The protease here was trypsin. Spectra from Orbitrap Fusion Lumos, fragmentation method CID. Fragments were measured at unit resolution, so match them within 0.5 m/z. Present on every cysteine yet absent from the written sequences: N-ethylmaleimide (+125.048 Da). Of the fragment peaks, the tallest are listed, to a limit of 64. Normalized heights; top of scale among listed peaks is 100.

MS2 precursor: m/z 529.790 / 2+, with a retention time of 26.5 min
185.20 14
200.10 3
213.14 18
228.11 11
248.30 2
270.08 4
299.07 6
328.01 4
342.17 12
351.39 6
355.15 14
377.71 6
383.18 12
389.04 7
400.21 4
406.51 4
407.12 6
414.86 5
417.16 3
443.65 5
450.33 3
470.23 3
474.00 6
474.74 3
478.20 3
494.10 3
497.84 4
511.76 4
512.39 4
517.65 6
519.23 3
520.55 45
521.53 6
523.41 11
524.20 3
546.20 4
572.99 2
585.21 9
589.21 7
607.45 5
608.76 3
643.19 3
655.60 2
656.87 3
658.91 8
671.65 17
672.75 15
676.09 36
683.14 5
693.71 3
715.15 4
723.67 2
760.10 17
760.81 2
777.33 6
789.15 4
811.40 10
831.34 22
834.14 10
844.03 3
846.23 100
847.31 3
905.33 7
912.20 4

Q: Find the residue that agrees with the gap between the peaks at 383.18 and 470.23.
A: The spacing comes out at 87.05. That corresponds to serine (S), residue mass 87.03.

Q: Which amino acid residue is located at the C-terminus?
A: Lysine, K.

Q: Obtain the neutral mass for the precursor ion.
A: From (m/z − 1.00728) × 2 we get 1057.565 Da.

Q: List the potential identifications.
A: LVGLSDPETK, confident, 99%

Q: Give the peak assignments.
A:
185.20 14 a2
200.10 3 ?
213.14 18 b2
228.11 11 ?
248.30 2 ?
270.08 4 b3
299.07 6 ?
328.01 4 ?
342.17 12 ?
351.39 6 ?
355.15 14 a4
377.71 6 ?
383.18 12 b4
389.04 7 ?
400.21 4 ?
406.51 4 ?
407.12 6 ?
414.86 5 ?
417.16 3 ?
443.65 5 ?
450.33 3 ?
470.23 3 b5
474.00 6 ?
474.74 3 ?
478.20 3 ?
494.10 3 ?
497.84 4 ?
511.76 4 ?
512.39 4 ?
517.65 6 ?
519.23 3 ?
520.55 45 parent-H2O++
521.53 6 ?
523.41 11 ?
524.20 3 ?
546.20 4 ?
572.99 2 ?
585.21 9 b6
589.21 7 y5
607.45 5 ?
608.76 3 ?
643.19 3 ?
655.60 2 ?
656.87 3 ?
658.91 8 ?
671.65 17 ?
672.75 15 ?
676.09 36 y6
683.14 5 ?
693.71 3 ?
715.15 4 ?
723.67 2 ?
760.10 17 ?
760.81 2 ?
777.33 6 ?
789.15 4 ?
811.40 10 b8
831.34 22 ?
834.14 10 ?
844.03 3 ?
846.23 100 y8
847.31 3 y8 13C
905.33 7 ?
912.20 4 ?

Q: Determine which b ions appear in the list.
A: b2, b3, b4, b5, b6 and b8.

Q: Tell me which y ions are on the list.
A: y5, y6 and y8.